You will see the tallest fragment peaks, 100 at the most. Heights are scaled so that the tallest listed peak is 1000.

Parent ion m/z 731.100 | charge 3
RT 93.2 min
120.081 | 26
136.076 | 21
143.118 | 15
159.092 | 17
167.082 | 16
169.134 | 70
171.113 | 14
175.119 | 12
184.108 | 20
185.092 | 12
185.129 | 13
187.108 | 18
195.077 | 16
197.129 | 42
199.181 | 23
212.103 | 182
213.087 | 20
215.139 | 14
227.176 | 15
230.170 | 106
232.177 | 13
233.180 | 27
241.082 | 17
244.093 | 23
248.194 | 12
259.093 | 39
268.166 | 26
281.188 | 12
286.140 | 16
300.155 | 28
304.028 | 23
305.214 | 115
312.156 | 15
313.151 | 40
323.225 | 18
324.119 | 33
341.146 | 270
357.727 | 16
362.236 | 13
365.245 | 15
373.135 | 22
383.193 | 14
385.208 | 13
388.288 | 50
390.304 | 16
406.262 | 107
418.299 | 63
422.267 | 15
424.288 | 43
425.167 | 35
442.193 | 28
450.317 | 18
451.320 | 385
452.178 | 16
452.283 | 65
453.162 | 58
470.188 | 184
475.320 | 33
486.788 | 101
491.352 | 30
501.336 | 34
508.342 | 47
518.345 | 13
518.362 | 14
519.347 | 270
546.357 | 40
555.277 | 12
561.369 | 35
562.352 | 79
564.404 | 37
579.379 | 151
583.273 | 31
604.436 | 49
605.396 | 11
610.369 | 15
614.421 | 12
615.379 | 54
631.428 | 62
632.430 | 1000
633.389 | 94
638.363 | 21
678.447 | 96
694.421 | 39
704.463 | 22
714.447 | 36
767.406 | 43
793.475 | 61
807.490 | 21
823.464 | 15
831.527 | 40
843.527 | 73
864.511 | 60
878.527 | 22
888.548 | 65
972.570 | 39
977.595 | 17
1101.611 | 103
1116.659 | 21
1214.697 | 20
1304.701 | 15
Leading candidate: [TMTpro]-TILPNEELIADVQK[TMTpro] (prob. 99%)
PTMs: a TMTpro tag on the N-terminus and a TMTpro tag on K14 | Share of listed intensity explained: 65% | Measured neutral mass: 2190.278 Da
Fragment matches: 632.430 = b3, 451.320 = y1, 341.146 = int(PNE), 519.347 = b2, 470.188 = int(PNEE), 212.103 = int(PN), 579.379 = y2, 305.214 = tag ion, 406.262 = b1, 1101.611 = b7, 678.447 = y3, 562.352 = y2-NH3, 843.527 = b5, 793.475 = y4, 864.511 = y5, 604.436 = a3, 972.570 = b6, 259.093 = int(EE), 561.369 = y2-H2O, 501.336 = b2-H2O, 583.273 = int(PNEEL), 491.352 = a2, 300.155 = int(IAD), 199.181 = int(IL-CO), 244.093 = int(NE), 373.135 = int(NEE), 184.108 = int(PN-CO), 1214.697 = b8, 241.082 = int(EE-H2O), 977.595 = y6, 286.140 = int(ADV), 227.176 = int(IL), 610.369 = y8 2+, 185.129 = int(IA), 614.421 = b3-H2O

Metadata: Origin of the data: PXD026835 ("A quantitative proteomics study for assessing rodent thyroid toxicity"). Sample from Rattus norvegicus. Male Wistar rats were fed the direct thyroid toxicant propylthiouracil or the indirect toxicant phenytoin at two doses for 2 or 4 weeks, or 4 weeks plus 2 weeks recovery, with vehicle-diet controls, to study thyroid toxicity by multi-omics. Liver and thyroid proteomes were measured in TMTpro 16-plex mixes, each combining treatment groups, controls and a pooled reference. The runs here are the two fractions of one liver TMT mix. Experimental condition: strain: Wistar (RjHan:WI), male; material: liver; fraction: 1. For digestion, trypsin was used. Instrument: Q Exactive HF, HCD.